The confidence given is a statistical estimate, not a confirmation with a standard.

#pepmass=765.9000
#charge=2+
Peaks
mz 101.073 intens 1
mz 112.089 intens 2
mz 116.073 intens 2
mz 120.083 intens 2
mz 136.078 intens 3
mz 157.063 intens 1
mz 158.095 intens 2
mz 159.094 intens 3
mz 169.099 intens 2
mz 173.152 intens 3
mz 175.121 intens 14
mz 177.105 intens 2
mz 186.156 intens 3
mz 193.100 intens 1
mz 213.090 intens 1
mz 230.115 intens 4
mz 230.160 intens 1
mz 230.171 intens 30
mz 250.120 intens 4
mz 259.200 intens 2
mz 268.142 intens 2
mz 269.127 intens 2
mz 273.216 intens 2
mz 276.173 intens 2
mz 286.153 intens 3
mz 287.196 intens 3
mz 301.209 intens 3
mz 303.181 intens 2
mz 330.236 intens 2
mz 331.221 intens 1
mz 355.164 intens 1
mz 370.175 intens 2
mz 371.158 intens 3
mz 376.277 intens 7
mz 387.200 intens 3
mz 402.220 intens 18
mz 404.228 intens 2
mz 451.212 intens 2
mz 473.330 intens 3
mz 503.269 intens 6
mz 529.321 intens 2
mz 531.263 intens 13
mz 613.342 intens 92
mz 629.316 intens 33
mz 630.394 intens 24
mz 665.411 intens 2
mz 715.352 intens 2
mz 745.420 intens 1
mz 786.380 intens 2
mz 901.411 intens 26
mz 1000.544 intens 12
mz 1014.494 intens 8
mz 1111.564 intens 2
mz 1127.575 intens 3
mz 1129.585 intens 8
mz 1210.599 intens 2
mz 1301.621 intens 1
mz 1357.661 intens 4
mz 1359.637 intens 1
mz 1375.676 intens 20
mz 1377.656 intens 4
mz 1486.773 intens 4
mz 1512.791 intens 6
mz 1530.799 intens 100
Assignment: (+229.16)-GDEPSADLLTQR 99%
Modifications: a TMT 6/10/11-plex tag on the N-terminus | Molecular formula: C61[13C]4H108N17[15N]O24 | Monoisotopic mass: 1529.7888 Da | Error: -2.2 ppm | Explained intensity: 55% | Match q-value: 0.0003 | Species: Cupriavidus necator | Neutral mass: 1529.785 Da | Order not fixed by the main ion series: P4-S5
Ion assignments:
mz,ion
175.121,y1
303.181,y2
404.228,y3
630.394,y5
745.420,y6
1000.544,y9
1129.585,y10
287.196,b1
402.220,b2
531.263,b3
715.352,b5
786.380,b6
901.411,b7
1014.494,b8
1127.575,b9
158.095,y1-NH3
286.153,y2-NH3
387.200,y3-NH3
1111.564,y10-H2O
259.200,a1
503.269,a3
1530.799,precursor
371.158,int. PSAD
230.171,intact tag

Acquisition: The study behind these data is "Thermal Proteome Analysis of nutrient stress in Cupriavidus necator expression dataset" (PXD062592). Sample origin: Cupriavidus necator H16. The digestion used trypsin. Spectra from Q Exactive. Multiply charged fragments may be listed at their singly charged m/z, since the data were charge-deconvoluted.